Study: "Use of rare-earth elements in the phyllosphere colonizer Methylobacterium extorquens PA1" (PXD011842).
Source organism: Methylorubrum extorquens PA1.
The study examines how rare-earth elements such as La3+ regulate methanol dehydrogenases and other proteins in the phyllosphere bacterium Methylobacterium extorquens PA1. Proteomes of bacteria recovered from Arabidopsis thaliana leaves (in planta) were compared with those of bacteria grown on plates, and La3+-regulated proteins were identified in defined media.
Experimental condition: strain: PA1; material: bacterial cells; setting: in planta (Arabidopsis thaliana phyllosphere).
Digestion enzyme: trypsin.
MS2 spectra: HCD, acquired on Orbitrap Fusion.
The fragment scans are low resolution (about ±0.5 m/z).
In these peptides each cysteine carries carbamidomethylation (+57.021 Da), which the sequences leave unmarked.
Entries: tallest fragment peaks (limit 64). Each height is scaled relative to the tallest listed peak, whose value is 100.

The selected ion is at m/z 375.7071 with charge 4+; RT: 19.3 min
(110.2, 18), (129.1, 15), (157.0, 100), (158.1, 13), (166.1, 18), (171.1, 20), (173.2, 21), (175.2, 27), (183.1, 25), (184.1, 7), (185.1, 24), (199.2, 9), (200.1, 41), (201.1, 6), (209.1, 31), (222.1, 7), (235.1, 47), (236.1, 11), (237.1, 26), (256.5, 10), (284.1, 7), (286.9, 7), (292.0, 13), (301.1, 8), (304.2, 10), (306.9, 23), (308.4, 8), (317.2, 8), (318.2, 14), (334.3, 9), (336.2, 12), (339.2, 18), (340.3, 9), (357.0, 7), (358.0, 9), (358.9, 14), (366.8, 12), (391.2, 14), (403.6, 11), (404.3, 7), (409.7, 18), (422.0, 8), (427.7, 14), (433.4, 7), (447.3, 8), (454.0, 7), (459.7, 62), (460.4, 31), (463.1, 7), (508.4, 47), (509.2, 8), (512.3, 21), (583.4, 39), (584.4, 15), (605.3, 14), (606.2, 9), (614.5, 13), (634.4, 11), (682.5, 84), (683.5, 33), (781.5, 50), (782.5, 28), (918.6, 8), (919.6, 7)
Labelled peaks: 175.2 = y1 +R, 304.2 = y2 +E, 512.3 = y4 +HA, 583.4 = y5 +A, 682.5 = y6 +V, 781.5 = y7 +V, 391.2 = y7^2, 918.6 = y8 +H, 508.4 = y9^2 +P, 185.1 = b2 +AL, 157.0 = a2 or y1-18, 459.7 = y8^2 or b9^2, 110.2 = imm H, 584.4 = y5 isotope, 683.5 = y6 isotope, 782.5 = y7 isotope
Candidate: ALAQTPHVVAHAER
Probability: 98%
Mods: none; Chemical formula: C65H106N22O19; Precursor error: -0.8 ppm; Explained intensity: 47%; Bond coverage: 9 of 13; Residues the ladder does not order: A1-L2, A3-T5, H11-A12